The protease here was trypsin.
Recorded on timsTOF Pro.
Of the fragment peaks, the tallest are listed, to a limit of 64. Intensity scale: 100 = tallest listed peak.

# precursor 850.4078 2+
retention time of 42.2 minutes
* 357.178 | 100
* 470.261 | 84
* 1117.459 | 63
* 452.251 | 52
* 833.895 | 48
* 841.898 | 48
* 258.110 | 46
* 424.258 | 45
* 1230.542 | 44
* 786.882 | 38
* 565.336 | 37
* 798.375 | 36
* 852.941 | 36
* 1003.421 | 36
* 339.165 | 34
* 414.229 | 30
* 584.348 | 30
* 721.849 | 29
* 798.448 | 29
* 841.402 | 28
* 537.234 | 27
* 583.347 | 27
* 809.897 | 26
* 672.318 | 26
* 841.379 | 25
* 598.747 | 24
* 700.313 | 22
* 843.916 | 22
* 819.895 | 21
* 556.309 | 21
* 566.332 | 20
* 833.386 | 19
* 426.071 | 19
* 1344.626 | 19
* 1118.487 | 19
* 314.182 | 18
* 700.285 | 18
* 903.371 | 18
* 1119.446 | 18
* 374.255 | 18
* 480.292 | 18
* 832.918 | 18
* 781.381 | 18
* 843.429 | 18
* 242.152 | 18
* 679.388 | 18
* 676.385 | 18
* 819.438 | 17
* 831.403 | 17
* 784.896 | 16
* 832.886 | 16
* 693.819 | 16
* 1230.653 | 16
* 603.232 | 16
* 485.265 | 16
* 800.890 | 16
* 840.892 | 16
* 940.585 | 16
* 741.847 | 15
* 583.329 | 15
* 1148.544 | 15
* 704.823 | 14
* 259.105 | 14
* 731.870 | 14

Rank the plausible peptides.
EQVILNTW(+15.99)YGGEM(+15.99)K
Certainty: very likely, 90%

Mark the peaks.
{"y5": 537.234, "y6": 700.285, "y8": 1003.421, "y9": 1117.459, "y10": 1230.542, "y11(2+)": 672.318, "y12(2+)": 721.849, "b2": 258.110, "b3": 357.178, "b4": 470.261, "b5": 583.347, "b7": 798.448, "b3-H2O": 339.165, "b4-H2O": 452.251, "b5-H2O": 565.336, "b6-H2O": 679.388, "parent-H2O(2+)": 841.402, "parent-NH3(2+)": 841.898}